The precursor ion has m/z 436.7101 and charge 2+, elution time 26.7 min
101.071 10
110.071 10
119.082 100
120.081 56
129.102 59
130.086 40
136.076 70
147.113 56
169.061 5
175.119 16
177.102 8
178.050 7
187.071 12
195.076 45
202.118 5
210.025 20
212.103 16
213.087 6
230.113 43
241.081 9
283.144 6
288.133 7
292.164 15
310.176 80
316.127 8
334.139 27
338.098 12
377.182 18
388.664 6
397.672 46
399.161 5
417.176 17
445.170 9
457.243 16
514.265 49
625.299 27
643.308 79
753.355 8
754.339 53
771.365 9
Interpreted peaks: 147.113: y1, 310.176: y2, 457.243: y3, 514.265: y4, 643.308: y5, 771.365: y6, 230.113: b2, 129.102: y1-H2O, 130.086: y1-NH3, 292.164: y2-H2O, 625.299: y5-H2O, 753.355: y6-H2O, 754.339: y6-NH3, 377.182: y6-H2O++, 212.103: b2-H2O, 213.087: b2-NH3, 202.118: a2, 169.061: int(EG-H2O), 187.071: int(EG), 316.127: int(EGF-H2O), 334.139: int(EGF), 101.071: Imm-Q, 120.081: Imm-F, 136.076: Imm-Y
What it could be:
* TQEGFYK, probability 99%
Mods: none
Chemical formula: C40H57N9O13
Monoisotopic mass: 871.4076 Da
Mass error: -2.2 ppm

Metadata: Digestion of the proteins employed trypsin.